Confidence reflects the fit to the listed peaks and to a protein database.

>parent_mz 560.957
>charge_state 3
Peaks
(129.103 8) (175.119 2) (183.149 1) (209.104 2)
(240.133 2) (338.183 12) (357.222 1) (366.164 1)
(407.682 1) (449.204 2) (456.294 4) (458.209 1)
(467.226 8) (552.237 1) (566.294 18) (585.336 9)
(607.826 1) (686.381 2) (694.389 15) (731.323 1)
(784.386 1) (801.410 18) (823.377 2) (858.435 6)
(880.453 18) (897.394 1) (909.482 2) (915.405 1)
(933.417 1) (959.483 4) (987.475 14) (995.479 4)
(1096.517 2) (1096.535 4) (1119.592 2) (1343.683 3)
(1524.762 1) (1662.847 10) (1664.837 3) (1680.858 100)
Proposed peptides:
1. RISVETDGEKVEYR: 0.99
Mods: none
Chemical formula: C71H117N21O26
Monoisotopic mass: 1679.8479 Da
From protein: rRNA 2'-O-methyltransferase fibrillarin (LOC113505088, A0A7E5WRK5)
Taxon: Trichoplusia ni
Order not fixed by the main ion series: I2-S3
Interpreted peaks: y1+ 175.119, y2+ 338.183, y3+ 467.226, y4+ 566.294, y5+ 694.389, y7+ 880.453, y8+ 995.479, y9+ 1096.535, y13+ 1524.762, b3+ 357.222, b4+ 456.294, b5+ 585.336, b6+ 686.381, b7+ 801.410, b8+ 858.435, b9+ 987.475, b11++ 607.826, b12+ 1343.683, b7-NH3+ 784.386, a9+ 959.483, parent+ 1680.858

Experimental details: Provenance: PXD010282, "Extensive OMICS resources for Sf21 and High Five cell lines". The study covers Spodoptera frugiperda and Trichoplusia ni. Conditions of this sample: strain: High Five; material: cells; extract: tryptic peptides, high pH reversed-phase prefractionated; method: MaxQuant Andromeda peak list, HCD FTMS. Enzyme: trypsin. Fragment peaks have been charge-reduced to 1+ wherever their charge could be determined.